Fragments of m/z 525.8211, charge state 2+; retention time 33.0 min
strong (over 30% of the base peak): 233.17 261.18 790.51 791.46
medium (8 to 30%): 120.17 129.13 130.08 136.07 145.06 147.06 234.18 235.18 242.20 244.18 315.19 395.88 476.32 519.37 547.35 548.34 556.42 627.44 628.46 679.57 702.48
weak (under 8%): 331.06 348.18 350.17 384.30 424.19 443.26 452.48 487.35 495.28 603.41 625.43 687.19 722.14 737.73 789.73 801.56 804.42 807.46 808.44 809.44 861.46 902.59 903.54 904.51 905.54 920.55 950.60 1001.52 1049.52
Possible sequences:
1) FIYALKAPK - high, 99%
Mass error: +0.3 ppm | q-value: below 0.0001 | Precursor neutral mass: 1049.628 Da | Residues whose order the peaks leave open: none
Fragment ions: 147.06 is y_1, 244.18 is y_2, 315.19 is y_3, 443.26 is y_4, 556.42 is y_5, 627.44 is y_6, 790.51 is y_7, 395.88 is y_7++, 903.54 is y_8, 452.48 is y_8++, 261.18 is b_2, 424.19 is b_3, 495.28 is b_4, 807.46 is b_7, 904.51 is b_8, 129.13 is y_1-H2O, 233.17 is a_2, 136.07 is immonium Y, 628.46 is y_6 13C, 791.46 is y_7 13C, 905.54 is b_8 13C

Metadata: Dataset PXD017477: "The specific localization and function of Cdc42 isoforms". The sample material stems from Homo sapiens. Conditions of this sample: strain: HEK; material: cell lysate; extract: GFP-Trap immunoprecipitation, on-bead trypsin/LysC digest; time: 2 days after transfection. Digest: trypsin. Which instrument and fragmentation? Orbitrap Fusion and HCD. Fragment m/z values are accurate only to about 0.5.